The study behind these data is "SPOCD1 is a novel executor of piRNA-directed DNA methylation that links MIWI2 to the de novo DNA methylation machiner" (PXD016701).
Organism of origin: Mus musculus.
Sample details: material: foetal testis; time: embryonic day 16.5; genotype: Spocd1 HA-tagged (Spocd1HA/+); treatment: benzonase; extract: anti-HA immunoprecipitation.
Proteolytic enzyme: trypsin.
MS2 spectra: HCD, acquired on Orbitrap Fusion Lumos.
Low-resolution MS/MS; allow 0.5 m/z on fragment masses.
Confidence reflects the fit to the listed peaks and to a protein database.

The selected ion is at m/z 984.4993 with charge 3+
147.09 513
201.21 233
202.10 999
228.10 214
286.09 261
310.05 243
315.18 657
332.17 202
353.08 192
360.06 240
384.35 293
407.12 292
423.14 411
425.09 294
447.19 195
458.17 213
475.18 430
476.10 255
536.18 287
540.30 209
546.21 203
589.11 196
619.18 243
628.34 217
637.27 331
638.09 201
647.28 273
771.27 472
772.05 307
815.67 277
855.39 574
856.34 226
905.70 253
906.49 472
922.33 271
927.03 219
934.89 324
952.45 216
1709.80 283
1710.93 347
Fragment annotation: y1 147.09 | y6 647.28 | y15^2+ 771.27 | y17 1709.80 | y17^2+ 855.39 | b2 202.10 | b3 315.18 | b4 475.18 | b5-17 589.11 | a4 447.19 | b4-17 or b8^2+ 458.17 | y17 iso1 1710.93
ID: SNIC(cam)MPDPLLTPAPEDIQAGLAGDKISK - 0.90
Mods: carbamidomethylation on C4; Chemical formula: C127H211N33O43S2; Calculated monoisotopic mass: 2950.4780 Da; Share of listed intensity explained: 41%; From protein: Processing of 1, ribonuclease P/MRP family, (S. cerevisiae) (Pop1, Q8K205); Location: 355-382; Observed mass: 2950.476 Da; Order taken from the database: S1-N2, M5-T11, P12-A13, P14-A22, G23-S27